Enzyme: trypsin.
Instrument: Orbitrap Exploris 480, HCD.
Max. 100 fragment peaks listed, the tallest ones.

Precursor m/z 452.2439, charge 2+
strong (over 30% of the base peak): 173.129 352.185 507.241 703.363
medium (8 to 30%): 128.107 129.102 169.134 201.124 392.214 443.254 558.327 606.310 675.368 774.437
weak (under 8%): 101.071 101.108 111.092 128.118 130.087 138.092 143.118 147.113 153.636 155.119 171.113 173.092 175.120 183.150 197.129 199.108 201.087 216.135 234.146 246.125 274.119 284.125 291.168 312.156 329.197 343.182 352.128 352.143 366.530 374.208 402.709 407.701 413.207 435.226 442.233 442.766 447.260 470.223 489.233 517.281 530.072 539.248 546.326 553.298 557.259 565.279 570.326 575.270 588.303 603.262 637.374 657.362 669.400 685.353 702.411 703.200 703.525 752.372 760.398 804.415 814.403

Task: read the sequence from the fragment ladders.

The precursor has m/z 452.2439 and charge 2+, which gives a neutral mass of 902.473 Da.

y ladder as read from the C-terminus, with water plus a proton (19.018) as the base:
y1 147.113: +128.095 = K
y2 234.146: +87.033 = S
y3 291.168: +57.022 = G
y4 392.214: +101.046 = T
y5 507.241: +115.027 = D
y6 606.310: +99.069 = V
y7 703.363: +97.053 = P
y8 804.415: +101.052 = T
MH+ minus the last y ion: 99.07 = V

VTPVDTGSK, calculated mass 902.471 Da, is the peptide that was matched.

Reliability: 0.99
Peaks accounted for: {"y(7)++": 352.185, "y(7)": 703.363, "a(2)": 173.129, "y(5)": 507.241, "y(1)-H2O": 129.102, "y(6)": 606.310, "b(2)": 201.124, "y(4)": 392.214, "internal PV-CO": 169.134, "y(1)": 147.113, "internal PVD": 312.156, "y(2)": 234.146, "internal PV": 197.129, "y(7)-H2O": 685.353, "y(8)++": 402.709, "y(1)-NH3": 130.087, "y(8)": 804.415, "y(3)": 291.168, "internal PVDTGS": 557.259, "y(5)-H2O": 489.233, "internal PVDTG": 470.223, "y(7)-H2O++": 343.182, "internal TPVD": 413.207, "immonium K": 101.108, "internal TP-CO": 171.113, "internal TP": 199.108, "y(4)-H2O": 374.208, "y(6)-H2O": 588.303, "y(2)-H2O": 216.135}
Probable second peptide in the scan: KVEVNVSK (2+, m/z 451.77): y(4) 447.260, y(5) 546.326, b(5) 570.326, y(6) 675.368, y(7) 774.437